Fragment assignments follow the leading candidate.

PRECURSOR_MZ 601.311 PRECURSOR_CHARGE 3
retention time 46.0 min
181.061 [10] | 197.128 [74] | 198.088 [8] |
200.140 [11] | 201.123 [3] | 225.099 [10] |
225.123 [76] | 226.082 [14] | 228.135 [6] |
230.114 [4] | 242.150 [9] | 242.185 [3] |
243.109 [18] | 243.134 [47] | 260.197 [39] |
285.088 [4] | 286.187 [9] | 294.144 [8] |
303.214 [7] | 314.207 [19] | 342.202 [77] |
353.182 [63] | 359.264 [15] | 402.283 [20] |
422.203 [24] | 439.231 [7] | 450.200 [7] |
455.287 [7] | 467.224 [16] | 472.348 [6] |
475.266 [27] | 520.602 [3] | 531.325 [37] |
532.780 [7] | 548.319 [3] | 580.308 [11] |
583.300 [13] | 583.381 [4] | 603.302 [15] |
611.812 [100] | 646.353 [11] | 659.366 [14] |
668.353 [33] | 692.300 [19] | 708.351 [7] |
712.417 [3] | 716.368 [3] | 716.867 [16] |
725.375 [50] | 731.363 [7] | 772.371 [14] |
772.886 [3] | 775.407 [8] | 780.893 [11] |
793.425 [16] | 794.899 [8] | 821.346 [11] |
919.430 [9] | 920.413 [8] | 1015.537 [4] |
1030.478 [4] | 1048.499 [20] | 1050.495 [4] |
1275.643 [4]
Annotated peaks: y2+ 303.214; y3+ 402.283; y4+ 531.325; y5+ 646.353; y6+ 793.425; y7++ 475.266; y8++ 532.780; y9++ 583.300; y10++ 611.812; y11++ 668.353; y12++ 725.375; b2+ 225.123; b3+ 353.182; b4+ 467.224; b5+ 580.308; y2-NH3+ 286.187; y6-H2O+ 775.407; y10-NH3++ 603.302; y12-H2O++ 716.368; y12-NH3++ 716.867; y13-NH3++ 780.893; b4-NH3+ 450.200; a2+ 197.128; a4+ 439.231; internal NL-CO 200.140; internal NL 228.135; internal LQ 242.150; internal QN 243.109
Rank 1: (-17.03)-QLQNLGTDRFDEVKR, probability 99%
PTMs: cyclisation to pyroglutamate on the N-terminus | Bond coverage: 12 of 14 | Precursor neutral mass: 1800.911 Da

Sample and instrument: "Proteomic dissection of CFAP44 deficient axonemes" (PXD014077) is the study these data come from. Biological source: Leishmania mexicana MHOM/GT/2001/U1103. Sample details: strain: MHOM/GT/2001/U1103 Cas9 T7; material: flagellar skeletons (axonemes) of promastigotes; genotype: parental (Cas9 T7); extract: detergent- and salt-insoluble flagellar skeleton fraction. The protease used was trypsin. Fragmentation: HCD; instrument: Q Exactive.